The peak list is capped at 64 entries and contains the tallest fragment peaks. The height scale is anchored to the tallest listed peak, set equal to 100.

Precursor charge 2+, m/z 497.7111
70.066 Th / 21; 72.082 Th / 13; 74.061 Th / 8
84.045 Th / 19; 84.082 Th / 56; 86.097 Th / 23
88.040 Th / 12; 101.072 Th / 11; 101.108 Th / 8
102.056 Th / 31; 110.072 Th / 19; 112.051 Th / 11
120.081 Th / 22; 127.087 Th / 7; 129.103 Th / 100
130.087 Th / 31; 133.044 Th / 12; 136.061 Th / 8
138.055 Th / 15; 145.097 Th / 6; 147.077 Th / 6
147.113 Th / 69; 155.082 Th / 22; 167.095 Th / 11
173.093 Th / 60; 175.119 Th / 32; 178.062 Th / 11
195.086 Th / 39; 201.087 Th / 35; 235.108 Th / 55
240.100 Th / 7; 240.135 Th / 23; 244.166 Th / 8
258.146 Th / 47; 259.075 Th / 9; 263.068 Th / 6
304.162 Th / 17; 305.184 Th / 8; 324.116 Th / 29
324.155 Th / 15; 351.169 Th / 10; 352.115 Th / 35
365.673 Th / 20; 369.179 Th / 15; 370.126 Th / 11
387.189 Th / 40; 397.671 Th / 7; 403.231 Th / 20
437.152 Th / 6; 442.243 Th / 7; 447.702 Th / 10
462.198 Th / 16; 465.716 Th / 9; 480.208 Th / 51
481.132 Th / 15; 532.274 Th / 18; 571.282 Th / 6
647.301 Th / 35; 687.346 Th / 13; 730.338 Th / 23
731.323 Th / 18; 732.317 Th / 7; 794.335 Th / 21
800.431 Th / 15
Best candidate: AEM[+15.9949]DEVER 0.99
Mods: oxidation on M3
Chemical formula: C38H63N11O18S
Calculated monoisotopic mass: 993.4073 Da
Matched intensity: 29%
Backbone bonds with an ion: 7 of 7
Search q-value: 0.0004
Precursor neutral mass: 993.408 Da
Order not shown by the fragments: none
Identified fragments: Imm-V 72.082; Imm-E-H2O 84.045; Imm-D 88.040; Imm-E 102.056; a2+ 173.093; y1+ 175.119; b2+ 201.087; y2+ 304.162; y5++ 324.155; y6-CH4SO++ 365.673; y6++ 397.671; y3+ 403.231; y7++ 462.198; p-CH4SO++ 465.716; y4+ 532.274; y5+ 647.301; y6-CH4SO+ 730.338; y6+ 794.335

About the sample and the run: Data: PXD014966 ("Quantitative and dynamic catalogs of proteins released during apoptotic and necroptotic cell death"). Taxonomy: Homo sapiens. Sample details: time: 1 h; method: label-free. Enzyme used for proteolysis: trypsin. Fragmentation technique: HCD.